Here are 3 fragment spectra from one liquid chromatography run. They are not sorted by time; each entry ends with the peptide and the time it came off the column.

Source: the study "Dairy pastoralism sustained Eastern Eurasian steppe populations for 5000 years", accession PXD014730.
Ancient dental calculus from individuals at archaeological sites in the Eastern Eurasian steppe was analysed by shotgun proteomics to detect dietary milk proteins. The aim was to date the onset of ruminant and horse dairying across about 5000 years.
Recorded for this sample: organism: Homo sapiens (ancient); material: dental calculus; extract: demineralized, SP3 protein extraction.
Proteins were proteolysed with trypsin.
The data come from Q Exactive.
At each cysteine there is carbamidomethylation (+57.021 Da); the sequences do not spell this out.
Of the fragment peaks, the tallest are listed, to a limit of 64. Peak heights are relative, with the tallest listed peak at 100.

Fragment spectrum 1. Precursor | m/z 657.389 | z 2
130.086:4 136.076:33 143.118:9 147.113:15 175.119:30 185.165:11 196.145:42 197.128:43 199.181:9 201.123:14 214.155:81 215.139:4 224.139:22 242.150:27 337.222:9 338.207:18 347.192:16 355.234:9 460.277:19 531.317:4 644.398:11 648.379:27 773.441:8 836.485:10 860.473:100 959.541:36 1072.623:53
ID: QILVSELALAQ(+0.98)K
Probability correct: 98%
Fragment annotation:
- y1-NH3, 130.086
- y1, 147.113
- a2, 214.155
- b2-H2O, 224.139
- b2, 242.150
- b3-H2O, 337.222
- b3-NH3, 338.207
- y3, 347.192
- b3, 355.234
- y4, 460.277
- y5, 531.317
- y6, 644.398
- precursor-H2O^2+, 648.379
- y7, 773.441
- b8-H2O, 836.485
- y8, 860.473
- y9, 959.541
- y10, 1072.623
Recorded at 70.3 min

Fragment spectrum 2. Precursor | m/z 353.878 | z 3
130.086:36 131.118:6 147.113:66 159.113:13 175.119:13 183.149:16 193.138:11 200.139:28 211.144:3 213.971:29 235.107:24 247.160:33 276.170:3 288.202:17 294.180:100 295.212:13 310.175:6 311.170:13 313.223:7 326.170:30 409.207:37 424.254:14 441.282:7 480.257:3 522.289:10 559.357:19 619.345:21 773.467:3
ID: AKLQPLDFK
Probability correct: 99%
Fragment annotation:
- y1-NH3, 130.086
- y1, 147.113
- internal PL-CO, 183.149
- b2, 200.139
- internal PL, 211.144
- y2-H2O, 276.170
- y2, 294.180
- b3-H2O, 295.212
- y5^2+, 310.175
- b3, 313.223
- internal PLD, 326.170
- y3, 409.207
- b4-NH3, 424.254
- b4, 441.282
- y4, 522.289
- y5, 619.345
Recorded at 47.9 min

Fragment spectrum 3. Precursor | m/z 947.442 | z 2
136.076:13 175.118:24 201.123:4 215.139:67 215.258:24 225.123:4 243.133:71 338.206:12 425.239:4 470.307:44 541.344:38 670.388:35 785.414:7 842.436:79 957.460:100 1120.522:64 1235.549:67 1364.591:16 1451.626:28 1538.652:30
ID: ELLSSQ(+0.98)DYDGDEAPVVR
Probability correct: 99%
Fragment annotation:
- imm Y, 136.076
- y1, 175.118
- internal LS, 201.123
- a2, 215.139
- b2-H2O, 225.123
- b2, 243.133
- b3-H2O, 338.206
- b4-H2O, 425.239
- y4, 470.307
- y5, 541.344
- y6, 670.388
- y7, 785.414
- y8, 842.436
- y9, 957.460
- y10, 1120.522
- y11, 1235.549
- y12, 1364.591
- y13, 1451.626
- y14, 1538.652
Recorded at 54.2 min